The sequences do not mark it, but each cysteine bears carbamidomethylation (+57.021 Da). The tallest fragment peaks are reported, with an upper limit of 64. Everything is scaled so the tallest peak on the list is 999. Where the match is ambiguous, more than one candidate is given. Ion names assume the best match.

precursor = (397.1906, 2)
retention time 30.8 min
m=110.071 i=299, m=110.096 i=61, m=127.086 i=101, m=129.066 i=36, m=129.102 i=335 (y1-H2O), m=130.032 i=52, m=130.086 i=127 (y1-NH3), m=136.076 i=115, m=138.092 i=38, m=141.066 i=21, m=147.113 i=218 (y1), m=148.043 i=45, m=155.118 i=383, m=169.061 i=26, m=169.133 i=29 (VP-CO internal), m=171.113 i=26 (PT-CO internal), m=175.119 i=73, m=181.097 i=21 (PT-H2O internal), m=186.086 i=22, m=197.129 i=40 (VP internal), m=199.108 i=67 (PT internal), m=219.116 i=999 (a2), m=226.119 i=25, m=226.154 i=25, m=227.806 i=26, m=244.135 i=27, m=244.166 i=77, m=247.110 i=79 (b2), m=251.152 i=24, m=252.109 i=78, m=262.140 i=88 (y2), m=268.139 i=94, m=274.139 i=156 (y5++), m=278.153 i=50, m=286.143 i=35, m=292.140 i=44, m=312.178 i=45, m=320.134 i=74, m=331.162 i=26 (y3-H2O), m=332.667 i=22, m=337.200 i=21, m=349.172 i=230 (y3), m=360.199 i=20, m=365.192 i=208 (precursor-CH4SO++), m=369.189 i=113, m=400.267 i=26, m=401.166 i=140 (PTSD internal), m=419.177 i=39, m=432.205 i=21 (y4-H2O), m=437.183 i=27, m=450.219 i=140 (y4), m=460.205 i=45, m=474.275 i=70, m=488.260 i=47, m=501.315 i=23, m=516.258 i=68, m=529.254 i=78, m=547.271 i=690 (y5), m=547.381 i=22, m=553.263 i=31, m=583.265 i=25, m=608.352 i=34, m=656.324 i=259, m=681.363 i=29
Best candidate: M(ox)VPTSDK, probability 99%
PTMs: oxidation on M1 | Monoisotopic mass: 792.3688 Da | Taxon: Mus musculus | Observed mass: 792.367 Da | Order not fixed by the main ion series: M1-V2

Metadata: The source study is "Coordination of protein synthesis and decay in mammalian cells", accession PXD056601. organism=Mus musculus. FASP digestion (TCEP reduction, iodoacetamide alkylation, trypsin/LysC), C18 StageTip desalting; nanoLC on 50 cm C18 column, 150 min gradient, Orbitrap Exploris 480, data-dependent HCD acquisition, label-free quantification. Cleavage enzyme: trypsin. Tandem mass spectra were obtained on Orbitrap Exploris 480 by means of HCD fragmentation.